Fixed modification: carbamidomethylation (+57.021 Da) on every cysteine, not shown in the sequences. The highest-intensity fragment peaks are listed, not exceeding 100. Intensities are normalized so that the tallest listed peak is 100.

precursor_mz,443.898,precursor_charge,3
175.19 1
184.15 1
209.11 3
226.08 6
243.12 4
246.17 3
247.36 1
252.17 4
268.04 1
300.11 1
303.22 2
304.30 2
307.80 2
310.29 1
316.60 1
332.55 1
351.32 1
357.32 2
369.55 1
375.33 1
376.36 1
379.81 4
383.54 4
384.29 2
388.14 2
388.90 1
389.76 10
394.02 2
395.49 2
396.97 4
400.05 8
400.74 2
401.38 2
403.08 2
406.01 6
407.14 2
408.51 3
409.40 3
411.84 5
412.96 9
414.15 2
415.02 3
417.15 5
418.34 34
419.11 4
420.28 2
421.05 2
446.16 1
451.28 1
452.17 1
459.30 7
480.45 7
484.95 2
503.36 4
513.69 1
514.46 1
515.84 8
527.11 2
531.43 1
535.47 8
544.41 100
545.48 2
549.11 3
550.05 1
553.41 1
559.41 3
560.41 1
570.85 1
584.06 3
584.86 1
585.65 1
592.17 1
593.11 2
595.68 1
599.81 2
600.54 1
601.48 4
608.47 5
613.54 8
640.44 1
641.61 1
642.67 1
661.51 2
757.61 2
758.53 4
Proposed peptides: {"NQGLREEAERK": "firm, 99%"}
Mods: none; Calculated monoisotopic mass: 1328.6797 Da; Explained intensity: 43%; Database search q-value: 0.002; Measured neutral mass: 1328.672 Da; Order taken from the database: R5-E7, A8-E9, R10-K11
Peak labels: y2 = 303.22, y4 = 503.36, y7++ = 459.30, y8++ = 515.84, y9++ = 544.41, y10++ = 608.47, b2 = 243.12, b4 = 412.96, y10-H2O+++ = 400.05, b2-NH3 = 226.08, b4 isotope = 414.15

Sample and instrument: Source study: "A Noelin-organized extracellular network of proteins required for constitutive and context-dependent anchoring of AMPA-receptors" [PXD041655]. The study covers Mus musculus and Rattus norvegicus. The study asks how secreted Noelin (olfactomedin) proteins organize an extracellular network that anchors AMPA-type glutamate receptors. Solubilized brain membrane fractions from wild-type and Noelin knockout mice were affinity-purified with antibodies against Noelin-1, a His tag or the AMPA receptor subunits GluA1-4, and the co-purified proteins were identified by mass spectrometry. Conditions of this sample: method: Orbitrap Elite, nanoLC-MS/MS, CID top-10, positive; genotype: wild type; treatment: affinity purification with anti-GluA1-4 antibody mix. Peptides were generated by digestion with trypsin. The data were collected using CID fragmentation. Fragment m/z values are accurate only to about 0.5.